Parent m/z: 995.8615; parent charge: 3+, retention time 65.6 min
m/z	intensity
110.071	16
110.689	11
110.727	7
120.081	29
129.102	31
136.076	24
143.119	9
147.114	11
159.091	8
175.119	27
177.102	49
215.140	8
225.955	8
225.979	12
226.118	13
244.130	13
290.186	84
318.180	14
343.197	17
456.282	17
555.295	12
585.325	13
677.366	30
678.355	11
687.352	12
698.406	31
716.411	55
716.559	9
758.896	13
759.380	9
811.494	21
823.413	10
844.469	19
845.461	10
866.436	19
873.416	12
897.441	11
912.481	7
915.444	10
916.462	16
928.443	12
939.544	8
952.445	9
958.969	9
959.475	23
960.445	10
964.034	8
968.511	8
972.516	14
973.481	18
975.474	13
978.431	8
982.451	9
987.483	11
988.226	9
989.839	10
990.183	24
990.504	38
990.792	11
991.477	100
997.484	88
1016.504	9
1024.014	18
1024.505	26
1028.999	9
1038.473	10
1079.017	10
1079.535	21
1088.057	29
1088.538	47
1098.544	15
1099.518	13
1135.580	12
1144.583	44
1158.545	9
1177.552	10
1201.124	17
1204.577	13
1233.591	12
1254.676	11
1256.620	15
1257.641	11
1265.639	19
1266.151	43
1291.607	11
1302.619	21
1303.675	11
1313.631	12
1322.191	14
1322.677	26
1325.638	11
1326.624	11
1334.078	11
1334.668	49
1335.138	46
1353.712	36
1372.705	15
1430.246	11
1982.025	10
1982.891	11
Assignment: KDVIELIQTDVSQYPFHQQPPAYLR - 0.90
PTMs: none; Explained intensity: 36%; Cleavages seen: 16 of 24; Measured neutral mass: 2984.563 Da; Order not shown by the fragments: K1-D2, D10-V11, S12-Q13, P15-F16, P20-L24
Fragment ions: 175.12 = y1, 716.41 = y6, 844.47 = y7, 972.52 = y8, 555.30 = y9^2+, 1353.71 = y11, 677.37 = y11^2+, 758.90 = y12^2+, 866.44 = y14^2+, 973.48 = y16^2+, 1024.01 = y17^2+, 1144.58 = y19^2+, 1201.12 = y20^2+, 1265.64 = y21^2+, 1322.19 = y22^2+, 244.13 = b2, 343.20 = b3, 456.28 = b4, 585.33 = b5, 698.41 = b6, 811.49 = b7, 939.54 = b8, 1135.58 = b19^2+, 1079.02 = y18-18^2+, 1079.54 = y18-17^2+, 1256.62 = y21-18^2+, 226.12 = b2-18, 989.84 = precursor-18^3+, 990.18 = precursor-17^3+, 110.07 = immonium H, 120.08 = immonium F, 136.08 = immonium Y, 1266.15 = y21^2+ iso1

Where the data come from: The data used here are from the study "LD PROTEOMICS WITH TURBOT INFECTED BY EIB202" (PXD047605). Sample: Scophthalmus maximus. Sample details: material: liver lipid droplets; time: 48 hours post-injection; treatment: PBS injection (control). Digestion enzyme: trypsin. Instrument and fragmentation method: Q Exactive HF, HCD.